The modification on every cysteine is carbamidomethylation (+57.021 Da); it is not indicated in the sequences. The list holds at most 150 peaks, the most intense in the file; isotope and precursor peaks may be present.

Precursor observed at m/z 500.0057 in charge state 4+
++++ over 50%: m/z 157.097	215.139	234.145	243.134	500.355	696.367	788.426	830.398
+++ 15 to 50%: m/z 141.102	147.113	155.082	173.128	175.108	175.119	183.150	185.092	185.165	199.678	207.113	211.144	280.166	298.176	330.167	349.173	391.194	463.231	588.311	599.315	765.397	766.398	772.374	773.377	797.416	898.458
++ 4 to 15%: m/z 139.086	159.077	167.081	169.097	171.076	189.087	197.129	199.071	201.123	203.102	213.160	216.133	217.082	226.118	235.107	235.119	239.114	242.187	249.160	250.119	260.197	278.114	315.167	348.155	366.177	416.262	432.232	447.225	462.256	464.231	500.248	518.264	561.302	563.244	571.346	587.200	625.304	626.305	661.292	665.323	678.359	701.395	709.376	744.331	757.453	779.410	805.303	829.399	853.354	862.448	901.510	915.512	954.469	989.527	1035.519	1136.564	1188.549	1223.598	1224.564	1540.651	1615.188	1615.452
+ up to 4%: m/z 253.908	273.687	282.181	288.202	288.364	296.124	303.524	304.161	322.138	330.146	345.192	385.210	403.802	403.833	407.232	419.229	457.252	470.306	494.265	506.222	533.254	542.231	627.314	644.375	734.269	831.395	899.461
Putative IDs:
1) IESPLSFSTHTTPHLDSK, probability 0.99
Formula: C88H137N23O30
Calculated monoisotopic mass: 1995.9902 Da
Intensity explained: 32%
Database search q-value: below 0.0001
Source protein: Titin (A0A5K4F423)
Location: 5819-5836
Taxon: Schistosoma mansoni
Precursor neutral mass: 1995.994 Da
Matched peaks: 215.139 (a2); 696.367 (y6); 234.145 (y2); 243.134 (b2); 898.458 (y8); 147.113 (y1); 797.416 (y7); 349.173 (y3); 463.231 (int(PHLD)); 330.167 (b3); 298.176 (int(SPL)); 280.166 (int(SPL-H2O)); 599.315 (y5); 462.256 (y4); 1035.519 (y9); 779.410 (y7-H2O); 1223.598 (y11); 518.264 (y9^2); 464.231 (int(PHLD) M+1); 678.359 (y6-H2O); 1136.564 (y10); 216.133 (y2-H2O); 366.177 (int(HLD)); 385.210 (int(SPLS)); 899.461 (y8 M+1); 322.138 (int(SFS))
Another precursor seems to contribute: VLSIGDGIAR, 2+, precursor 500.79. Ions: 175.119 (y1); 213.160 (b2); 416.262 (y4); 588.311 (y6); 701.395 (y7); 788.426 (y8); 901.510 (y9)

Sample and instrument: Taxonomy: Schistosoma mansoni. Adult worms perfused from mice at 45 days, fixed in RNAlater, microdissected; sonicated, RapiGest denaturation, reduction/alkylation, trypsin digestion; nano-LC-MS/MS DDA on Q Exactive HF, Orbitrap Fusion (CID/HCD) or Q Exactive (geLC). Sample details: material: esophageal fragment; time: adult, 45 days after mouse infection. The protease here was trypsin.